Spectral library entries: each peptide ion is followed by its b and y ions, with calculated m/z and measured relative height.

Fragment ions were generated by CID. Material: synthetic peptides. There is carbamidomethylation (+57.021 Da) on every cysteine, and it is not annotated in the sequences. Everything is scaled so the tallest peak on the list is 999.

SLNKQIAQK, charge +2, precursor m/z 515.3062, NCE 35
• 415.248:999 y7 2+
• 587.351:504 y5
• 829.489:454 y7
• 471.790:434 y8 2+
• 346.208:383 y3
• 459.293:313 y4
• 883.500:303 b8
• 442.253:282 b8 2+
• 443.261:272 b4
• 755.441:272 b7
• 715.446:262 y6
• 684.404:252 b6
• 571.320:222 b5
• 201.123:121 b2
• 275.171:121 y2
• 147.113:91 y1
• 222.134:81 b4 2+
• 342.706:81 b6 2+
• 315.166:71 b3
• 286.164:61 b5 2+
• 378.224:61 b7 2+
• 358.227:20 y6 2+

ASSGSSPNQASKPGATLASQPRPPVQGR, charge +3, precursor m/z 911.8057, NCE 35
• 816.348:999 b9
• 1129.112:509 y22 2+
• 959.534:300 y19 2+
• 924.016:260 y18 2+
• 880.500:160 y17 2+
• 653.373:80 y6
• 1023.564:80 y20 2+
• 1172.628:80 y23 2+
• 1080.585:60 y21 2+
• 1121.617:40 y10
• 767.926:30 y15 2+
• 1041.022:30 b22 2+
• 1102.512:30 b12
• 453.767:20 y8 2+
• 561.312:20 y10 2+
• 703.897:20 y13 2+
• 887.385:20 b10
• 1216.144:20 y24 2+
• 1244.654:20 y25 2+
• 1288.170:20 y26 2+
• 596.831:10 y11 2+
• 974.417:10 b11
• 1280.149:10 b27 2+

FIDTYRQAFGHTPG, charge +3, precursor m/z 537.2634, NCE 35
• 675.315:999 y12 2+
• 261.160:150 b2
• 719.349:130 b12 2+
• 498.251:80 b8 2+
• 617.802:80 y11 2+
• 567.278:70 y10 2+
• 615.289:50 y6
• 731.857:50 y13 2+
• 462.732:40 b7 2+
• 234.614:30 y5 2+
• 376.187:30 b3
• 477.234:30 b4
• 485.746:30 y9 2+
• 173.092:20 y2
• 398.703:20 b6 2+
• 468.220:20 y5
• 571.785:20 b9 2+
• 668.825:20 b11 2+
• 686.326:20 y7

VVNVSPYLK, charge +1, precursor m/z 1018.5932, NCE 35
• 520.313:999 y4
• 607.345:350 y5
• 820.456:230 y7
• 872.488:160 b8
• 706.413:110 y6
• 759.404:70 b7
• 499.287:60 b5
• 423.260:40 y3
• 313.187:30 b3
• 919.525:30 y8
• 412.255:20 b4
• 596.340:20 b6